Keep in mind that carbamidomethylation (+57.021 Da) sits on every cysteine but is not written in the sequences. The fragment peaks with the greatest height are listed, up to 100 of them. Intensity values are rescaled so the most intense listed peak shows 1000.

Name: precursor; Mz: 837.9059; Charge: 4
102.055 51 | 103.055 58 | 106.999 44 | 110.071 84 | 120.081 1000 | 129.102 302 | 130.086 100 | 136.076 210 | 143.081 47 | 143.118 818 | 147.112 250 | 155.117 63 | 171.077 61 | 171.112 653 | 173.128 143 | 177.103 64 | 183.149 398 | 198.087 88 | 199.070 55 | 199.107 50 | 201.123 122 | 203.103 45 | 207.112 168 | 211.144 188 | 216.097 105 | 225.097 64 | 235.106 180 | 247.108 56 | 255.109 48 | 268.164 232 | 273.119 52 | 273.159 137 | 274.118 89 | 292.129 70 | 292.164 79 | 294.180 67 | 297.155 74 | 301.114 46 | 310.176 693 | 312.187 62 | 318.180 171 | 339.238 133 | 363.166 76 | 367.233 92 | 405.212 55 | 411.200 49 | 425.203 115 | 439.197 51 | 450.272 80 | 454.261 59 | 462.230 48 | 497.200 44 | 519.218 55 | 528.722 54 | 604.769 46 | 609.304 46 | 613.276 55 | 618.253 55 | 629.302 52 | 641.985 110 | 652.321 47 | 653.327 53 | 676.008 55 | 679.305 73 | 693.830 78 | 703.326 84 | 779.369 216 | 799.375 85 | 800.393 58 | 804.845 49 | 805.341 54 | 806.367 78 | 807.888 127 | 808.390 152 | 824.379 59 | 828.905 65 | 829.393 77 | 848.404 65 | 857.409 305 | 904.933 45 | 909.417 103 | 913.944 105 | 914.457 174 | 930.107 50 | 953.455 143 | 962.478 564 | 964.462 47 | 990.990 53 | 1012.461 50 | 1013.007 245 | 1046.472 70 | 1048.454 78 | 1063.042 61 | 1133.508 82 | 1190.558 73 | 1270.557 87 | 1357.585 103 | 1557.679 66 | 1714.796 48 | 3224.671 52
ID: AVFSGFNTEGNTVTPLGVSISHSHAGENIDYK (very strong)
Modified residues: none | Formula: C147H222N40O50 | Calculated mass: 3347.6058 Da | Intensity explained: 75% | Bonds covered: 22 of 31 | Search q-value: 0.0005 | Observed mass: 3347.594 Da
Fragment matches:
- 120.081: immonium F
- 143.118: a2
- 310.176: y2
- 171.112: b2
- 962.478: y18(2+)
- 183.149: int PL-CO
- 857.409: y16(2+)
- 129.102: y1-H2O
- 147.112: y1
- 1013.007: y19(2+)
- 268.164: int PLG
- 779.369: y14(2+)
- 136.076: immonium Y
- 211.144: int PL
- 235.106: int FS
- 318.180: b3
- 207.112: int FS-CO
- 953.455: b9
- 173.128: int TV-CO
- 201.123: int TV
- 425.203: y3
- 641.985: y18(3+)
- 913.944: y17(2+)
- 216.097: int NT
- 909.417: y8
- 130.086: y1-NH3
- 367.233: int PLGV
- 274.118: int FSG-H2O
- 198.087: int NT-H2O
- 1270.557: y11
- 110.071: immonium H
- 1133.508: y10
- 292.164: y2-H2O
- 806.367: b8-H2O
- 363.166: int FNT
- 679.305: y12(2+)
- 292.129: int FSG
- 1046.472: y9
- 848.404: y16-H2O(2+)
- 828.905: y15(2+)
- 225.097: int SH
- 454.261: int PLGVS
- 824.379: b8
- 405.212: b4
- 273.119: int GNT
- 102.055: immonium E
- 439.197: int FSGF
- 199.107: int TP
- 462.230: b5
- 255.109: int GNT-H2O
- 652.321: y5
- 609.304: b6
- 301.114: int EGN
- 904.933: y17-H2O(2+)

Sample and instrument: The enzyme used for digestion was trypsin. Acquisition: HCD on Q Exactive.